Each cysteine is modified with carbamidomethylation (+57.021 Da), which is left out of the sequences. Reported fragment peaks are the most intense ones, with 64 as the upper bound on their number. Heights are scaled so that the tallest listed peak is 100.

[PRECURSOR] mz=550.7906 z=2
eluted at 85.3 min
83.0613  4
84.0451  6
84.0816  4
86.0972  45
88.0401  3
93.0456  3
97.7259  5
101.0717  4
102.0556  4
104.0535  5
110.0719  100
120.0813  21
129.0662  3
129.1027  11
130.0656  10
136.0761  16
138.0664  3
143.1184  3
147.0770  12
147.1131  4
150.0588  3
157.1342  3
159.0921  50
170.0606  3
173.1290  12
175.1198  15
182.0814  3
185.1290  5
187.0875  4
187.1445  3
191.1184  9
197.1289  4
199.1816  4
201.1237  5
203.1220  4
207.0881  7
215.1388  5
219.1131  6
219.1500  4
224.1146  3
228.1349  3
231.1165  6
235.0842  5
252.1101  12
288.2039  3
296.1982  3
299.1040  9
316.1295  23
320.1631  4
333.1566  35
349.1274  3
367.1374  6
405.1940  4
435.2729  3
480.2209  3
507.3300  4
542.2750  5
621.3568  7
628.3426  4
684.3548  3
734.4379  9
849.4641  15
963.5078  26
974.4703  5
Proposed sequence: HNDIWFIR - 99%
Mods: none; Formula: C52H73N15O12; Error: +9.4 ppm; Explained intensity: 55%; Bonds covered: 7 of 7; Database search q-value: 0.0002; From protein: HEBP2 protein (NEMVEDRAFT_v1g125664, A7SP48); Precursor neutral mass: 1099.567 Da; Order not fixed by the main ion series: none
Annotated peaks:
ion	m/z
imm H	110.0719
imm W	159.0921
imm L/I	86.0972
y7	963.5078
imm F	120.0813
y6	849.4641
y1	175.1198
b2	252.1101
y5	734.4379
y4	621.3568
b3	367.1374
b2-NH3	235.0842
prec-NH3²⁺	542.2750
imm D	88.0401
y3	435.2729
b3-H2O	349.1274
b4	480.2209
a2	224.1146
y2	288.2039

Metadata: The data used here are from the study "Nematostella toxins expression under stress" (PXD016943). Organism of origin: Nematostella vectensis. Sample conditions: material: whole polyps (3 females pooled); strain: North Carolina population; treatment: control (20 °C, normal conditions). The proteins underwent trypsin digestion. Run on Q Exactive, fragmented with HCD.